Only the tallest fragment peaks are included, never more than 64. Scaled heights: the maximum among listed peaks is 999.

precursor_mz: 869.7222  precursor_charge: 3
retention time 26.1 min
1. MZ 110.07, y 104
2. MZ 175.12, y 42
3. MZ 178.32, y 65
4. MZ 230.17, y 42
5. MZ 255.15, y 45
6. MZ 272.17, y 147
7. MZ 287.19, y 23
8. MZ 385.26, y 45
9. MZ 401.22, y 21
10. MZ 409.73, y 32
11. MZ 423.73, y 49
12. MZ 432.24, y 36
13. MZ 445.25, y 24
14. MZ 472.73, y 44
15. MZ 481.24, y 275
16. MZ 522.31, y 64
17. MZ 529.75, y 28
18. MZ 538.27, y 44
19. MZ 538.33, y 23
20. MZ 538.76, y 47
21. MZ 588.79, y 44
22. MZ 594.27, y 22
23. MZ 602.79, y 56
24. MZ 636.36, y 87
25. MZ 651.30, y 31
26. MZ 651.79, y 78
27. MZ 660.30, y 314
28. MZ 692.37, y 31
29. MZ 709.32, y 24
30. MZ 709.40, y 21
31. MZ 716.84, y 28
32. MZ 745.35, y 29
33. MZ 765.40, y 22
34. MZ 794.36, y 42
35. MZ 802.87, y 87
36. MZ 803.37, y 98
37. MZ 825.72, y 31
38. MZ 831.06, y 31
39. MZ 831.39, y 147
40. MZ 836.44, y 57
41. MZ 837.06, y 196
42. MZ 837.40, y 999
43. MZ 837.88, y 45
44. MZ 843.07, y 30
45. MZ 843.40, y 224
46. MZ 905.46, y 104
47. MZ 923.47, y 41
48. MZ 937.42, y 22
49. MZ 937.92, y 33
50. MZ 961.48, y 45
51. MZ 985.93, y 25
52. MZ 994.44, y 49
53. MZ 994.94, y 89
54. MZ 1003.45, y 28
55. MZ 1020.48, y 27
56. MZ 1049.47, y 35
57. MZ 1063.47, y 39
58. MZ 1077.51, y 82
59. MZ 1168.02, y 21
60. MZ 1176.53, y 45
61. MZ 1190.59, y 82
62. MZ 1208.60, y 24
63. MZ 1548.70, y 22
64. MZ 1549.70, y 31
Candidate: (+229.16)-GHREHDNEDLGDS(+79.97)AENHLPR, probability 99%
Formula: C100[13C]4H161N35[15N]O41P
Monoisotopic mass: 2606.1462 Da
Precursor error: -0.6 ppm
Explained intensity: 57%
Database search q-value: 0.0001
From protein: Histidine rich calcium binding protein (Hrc, G5E8J6)
Protein positions: 117-136
Residues the ladder does not order: H2-E4
Fragment ions: 110.07: Imm-H | 175.12: y1 | 230.17: whole tag | 255.15: y2-NH3 | 272.17: y2 | 287.19: b1 | 385.26: y3 | 423.73: b5^2+ | 472.73: b6-NH3^2+ | 481.24: b6^2+ | 522.31: y4 | 529.75: b7-NH3^2+ | 538.27: b7^2+ | 594.27: b8-NH3^2+ | 602.79: b8^2+ | 636.36: y5 | 651.30: b9-H2O^2+ | 651.79: b9-NH3^2+ | 660.30: b9^2+ | 692.37: b4-NH3 | 709.40: b4 | 716.84: b10^2+ | 745.35: b11^2+ | 765.40: y6 | 794.36: b12-NH3^2+ | 802.87: b12^2+ | 803.37: b12^2+ 13C | 836.44: y7 | 837.06: parent-H3PO4^3+ | 905.46: y8-H3PO4 | 937.42: b15-H3PO4^2+ | 937.92: b15-H3PO4^2+ 13C | 961.48: b6 | 994.44: b16-H3PO4^2+ | 994.94: b16-H3PO4^2+ 13C | 1020.48: y9-H3PO4 | 1077.51: y10-H3PO4 | 1190.59: y11-H3PO4 | 1548.70: y14-H3PO4 | 1549.70: y14-H3PO4 13C

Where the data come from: Species: Mus musculus. Peptides were generated by digestion with trypsin. MS instrument: Orbitrap Fusion Lumos.